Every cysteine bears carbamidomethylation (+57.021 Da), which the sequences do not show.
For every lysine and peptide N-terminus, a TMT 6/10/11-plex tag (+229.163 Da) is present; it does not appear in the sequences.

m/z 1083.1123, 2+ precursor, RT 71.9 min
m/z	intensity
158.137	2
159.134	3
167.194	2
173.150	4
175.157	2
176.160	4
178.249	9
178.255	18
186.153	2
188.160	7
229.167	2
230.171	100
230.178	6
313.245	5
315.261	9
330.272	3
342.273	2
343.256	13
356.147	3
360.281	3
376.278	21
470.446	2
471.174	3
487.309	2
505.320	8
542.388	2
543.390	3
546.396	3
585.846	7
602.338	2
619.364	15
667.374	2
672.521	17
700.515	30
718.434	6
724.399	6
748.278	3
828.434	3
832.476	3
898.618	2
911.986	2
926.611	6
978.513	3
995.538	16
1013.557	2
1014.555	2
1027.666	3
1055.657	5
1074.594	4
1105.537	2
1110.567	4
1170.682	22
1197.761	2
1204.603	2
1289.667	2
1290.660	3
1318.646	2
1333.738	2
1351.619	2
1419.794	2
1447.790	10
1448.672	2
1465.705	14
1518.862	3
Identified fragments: 230.17 [tag ion], 315.26 [a1], 343.26 [b1], 356.15 [PEE internal], 376.28 [y1], 471.17 [PEED internal], 487.31 [y2-18], 505.32 [y2], 585.85 [b6^2], 602.34 [y3-17], 619.36 [y3], 667.37 [b7^2], 672.52 [a2], 700.52 [b2], 718.43 [y4], 724.40 [b8^2], 748.28 [PEEDYN internal], 832.48 [y5], 898.62 [a4], 911.99 [y11^2], 926.61 [b4], 978.51 [y6-17], 995.54 [y6], 1027.67 [a5], 1055.66 [b5], 1074.59 [prec-17^2], 1110.57 [y7], 1170.68 [b6], 1333.74 [b7], 1351.62 [y9-17], 1419.79 [a8], 1447.79 [b8], 1448.67 [y10-17], 1465.71 [y10]
Possible identities:
  LKPEEDYNVNEK (confident)
Mods: only the fixed ones | Formula: C88[13C]12H160N19[15N]3O30 | Explained intensity: 77% | Cleavages seen: 10 of 11 | Protein match: Protein translocase subunit SecA (secA, Q24MT3) | Protein positions: 243-254 | Taxon: Desulfitobacterium hafniense | Order taken from the database: P3-E4

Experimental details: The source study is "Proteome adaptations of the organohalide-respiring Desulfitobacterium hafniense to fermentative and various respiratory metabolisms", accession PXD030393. Species sampled: Desulfitobacterium hafniense DCB-2. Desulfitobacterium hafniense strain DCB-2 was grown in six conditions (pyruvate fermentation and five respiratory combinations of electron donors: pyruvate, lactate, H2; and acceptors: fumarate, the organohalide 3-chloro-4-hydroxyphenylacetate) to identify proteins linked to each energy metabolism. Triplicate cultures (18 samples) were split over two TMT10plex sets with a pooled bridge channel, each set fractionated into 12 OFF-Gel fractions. Recorded for this sample: strain: DCB-2; material: cells; extract: OFF-Gel peptide fraction; fraction: 02. Enzymatic digestion was performed using trypsin. The measurements used Orbitrap Fusion Lumos as the mass spectrometer and HCD for fragmentation.